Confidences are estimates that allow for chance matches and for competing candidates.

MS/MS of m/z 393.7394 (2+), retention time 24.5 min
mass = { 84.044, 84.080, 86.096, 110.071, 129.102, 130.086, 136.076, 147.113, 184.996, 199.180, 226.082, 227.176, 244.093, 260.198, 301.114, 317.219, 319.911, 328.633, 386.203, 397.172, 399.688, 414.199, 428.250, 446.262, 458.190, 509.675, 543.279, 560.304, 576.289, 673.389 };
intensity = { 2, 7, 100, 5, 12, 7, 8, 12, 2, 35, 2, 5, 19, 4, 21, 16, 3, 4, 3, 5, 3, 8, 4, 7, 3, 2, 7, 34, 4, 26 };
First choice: LLNEGIK, confident, 99%
Modified residues: none
Chemical formula: C35H63N9O11
Calculated monoisotopic mass: 785.4647 Da
Matched intensity: 89%
Bond coverage: 6 of 6
Peak annotations: Imm-L/I at 86.10 | a2 at 199.18 | y5 at 560.30 | y6 at 673.39 | internal NEG at 301.11 | internal NE at 244.09 | y3 at 317.22 | y1-H2O at 129.10 | y1 at 147.11 | internal LNEG at 414.20 | Imm-K-NH3 at 84.08 | y5-NH3 at 543.28 | y4 at 446.26 | y1-NH3 at 130.09 | b2 at 227.18 | y4-H2O at 428.25 | y2 at 260.20 | internal NE-H2O at 226.08 | Imm-E-H2O at 84.04

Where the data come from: Sample from Prevotella intermedia ATCC 25611 = DSM 20706. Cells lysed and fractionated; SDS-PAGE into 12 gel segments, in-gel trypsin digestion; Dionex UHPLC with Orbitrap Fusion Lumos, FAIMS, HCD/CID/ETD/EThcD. Sample details: strain: ATCC 25611. The peptides result from digestion with trypsin. The mass spectrometer used for acquisition was Orbitrap Fusion Lumos.